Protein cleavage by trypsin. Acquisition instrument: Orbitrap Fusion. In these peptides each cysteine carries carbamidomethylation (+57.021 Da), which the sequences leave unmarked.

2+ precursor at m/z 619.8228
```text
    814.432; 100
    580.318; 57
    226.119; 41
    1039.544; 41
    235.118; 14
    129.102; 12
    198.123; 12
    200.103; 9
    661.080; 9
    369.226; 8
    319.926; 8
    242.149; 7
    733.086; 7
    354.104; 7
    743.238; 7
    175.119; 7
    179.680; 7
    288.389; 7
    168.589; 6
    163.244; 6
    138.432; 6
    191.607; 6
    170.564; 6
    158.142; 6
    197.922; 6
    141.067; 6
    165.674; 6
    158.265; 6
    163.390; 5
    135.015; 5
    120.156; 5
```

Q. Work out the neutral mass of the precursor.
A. Neutral mass: 1237.631 Da; formula: (m/z − 1.00728) × 2.

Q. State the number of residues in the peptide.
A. 11 residues long.

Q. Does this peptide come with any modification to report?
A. No reportable modification.

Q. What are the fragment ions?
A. 175.119 y1+ +R, 369.226 y3+ +PP, 580.318 y5+ +PN, 814.432 y7+ +PH, 1039.544 y9+ +PQ, 200.103 b2+ +AQ, 198.123 int(QP-CO), 226.119 int(QP), 235.118 int(PH)

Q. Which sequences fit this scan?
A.
1. AQPQPHPNPPR (confidence 0.99)

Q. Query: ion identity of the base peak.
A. The annotation at m/z 814.432 is y7+, which stands for the last 7 residues (PHPNPPR), charge 1+.